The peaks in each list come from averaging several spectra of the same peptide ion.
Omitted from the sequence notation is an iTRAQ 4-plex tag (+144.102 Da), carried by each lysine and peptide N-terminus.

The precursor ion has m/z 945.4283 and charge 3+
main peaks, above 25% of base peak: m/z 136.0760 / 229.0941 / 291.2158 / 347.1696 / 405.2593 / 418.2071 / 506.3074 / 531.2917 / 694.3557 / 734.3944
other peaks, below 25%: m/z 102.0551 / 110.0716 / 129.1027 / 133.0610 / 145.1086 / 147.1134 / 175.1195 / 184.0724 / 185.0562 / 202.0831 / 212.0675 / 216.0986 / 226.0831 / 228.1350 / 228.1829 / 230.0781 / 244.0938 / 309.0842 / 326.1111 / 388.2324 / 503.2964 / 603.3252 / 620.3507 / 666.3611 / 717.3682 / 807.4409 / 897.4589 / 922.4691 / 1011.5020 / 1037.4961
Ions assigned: 102.0551 [imm. E], 136.0760 [imm. Y], 145.1086 [intact tag], 184.0724 [int SN-H2O], 202.0831 [int SN], 216.0986 [int NT], 226.0831 [int NE-H2O], 229.0941 [int NN], 230.0781 [int DN], 244.0938 [int NE], 291.2158 [y1], 347.1696 [b2], 388.2324 [y2-NH3], 405.2593 [y2], 418.2071 [b3], 503.2964 [a4], 506.3074 [y3], 531.2917 [b4], 603.3252 [y4-NH3], 620.3507 [y4], 666.3611 [a5], 694.3557 [b5], 717.3682 [y5-NH3], 734.3944 [y5], 807.4409 [b6], 897.4589 [y6], 922.4691 [b7], 1011.5020 [y7], 1037.4961 [b8]
Shortlist:
1) SDAIYIDDNESNNNNNYNNTNK - confident
Theoretical neutral mass: 2833.2631 Da

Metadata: The sample comes from Plasmodium falciparum. Fragmentation used: HCD.